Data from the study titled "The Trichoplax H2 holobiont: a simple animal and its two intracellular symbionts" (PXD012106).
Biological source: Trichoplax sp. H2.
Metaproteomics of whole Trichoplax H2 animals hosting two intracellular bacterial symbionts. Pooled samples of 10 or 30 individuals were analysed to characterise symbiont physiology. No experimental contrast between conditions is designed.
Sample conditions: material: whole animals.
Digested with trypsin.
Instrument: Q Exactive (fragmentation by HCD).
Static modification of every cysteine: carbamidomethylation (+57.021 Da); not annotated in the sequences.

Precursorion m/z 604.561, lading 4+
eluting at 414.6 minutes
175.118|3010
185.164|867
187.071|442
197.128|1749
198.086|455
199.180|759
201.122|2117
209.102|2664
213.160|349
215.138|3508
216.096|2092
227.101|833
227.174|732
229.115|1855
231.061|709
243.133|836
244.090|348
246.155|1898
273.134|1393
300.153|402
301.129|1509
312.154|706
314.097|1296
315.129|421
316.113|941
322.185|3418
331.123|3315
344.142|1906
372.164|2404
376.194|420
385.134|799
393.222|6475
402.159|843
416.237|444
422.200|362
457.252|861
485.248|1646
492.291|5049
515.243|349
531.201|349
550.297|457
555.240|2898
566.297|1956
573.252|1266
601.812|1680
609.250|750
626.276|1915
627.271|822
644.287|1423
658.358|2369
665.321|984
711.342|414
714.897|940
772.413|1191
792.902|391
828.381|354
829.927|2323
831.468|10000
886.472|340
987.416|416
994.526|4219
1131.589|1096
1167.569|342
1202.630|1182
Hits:
1) EISQDALDDILAHYPEIVFAR | confident
Calculated monoisotopic mass: 2414.2118 Da
Intensity explained: 89%
Bond coverage: 15 of 20
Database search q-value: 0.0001
Fragment ions:
175.118|3010 y1+
185.164|867 internal IV-CO
187.071|442 internal DA
197.128|1749 ?
198.086|455 internal SQ-H2O
199.180|759 internal IL-CO
201.122|2117 internal IS
209.102|2664 internal AH
213.160|349 internal IV
215.138|3508 a2+
216.096|2092 internal SQ
227.101|833 internal PE
227.174|732 internal IL
229.115|1855 internal LD
231.061|709 internal DD
243.133|836 b2+
244.090|348 internal QD
246.155|1898 y2+
273.134|1393 internal HY-CO
300.153|402 internal DAL
301.129|1509 internal HY
312.154|706 b3-H2O+
314.097|1296 ?
315.129|421 internal QDA
316.113|941 ?
322.185|3418 internal LAH
331.123|3315 internal SQD
344.142|1906 internal LDD
372.164|2404 internal AHY
376.194|420 y3-NH3+
385.134|799 ?
393.222|6475 y3+
402.159|843 internal SQDA
416.237|444 y7++
422.200|362 ?
457.252|861 ?
485.248|1646 internal LAHY
492.291|5049 y4+
515.243|349 ?
531.201|349 ?
550.297|457 ?
555.240|2898 b5-H2O+
566.297|1956 y9++
573.252|1266 b5+
601.812|1680 y10++
609.250|750 ?
626.276|1915 b6-H2O+
627.271|822 ?
644.287|1423 b6+
658.358|2369 y11++
665.321|984 ?
711.342|414 b13++
714.897|940 y12++
772.413|1191 y13++
792.902|391 ?
828.381|354 ?
829.927|2323 y14++
831.468|10000 y7+
886.472|340 y15++
987.416|416 b9+
994.526|4219 y8+
1131.589|1096 y9+
1167.569|342 ?
1202.630|1182 y10+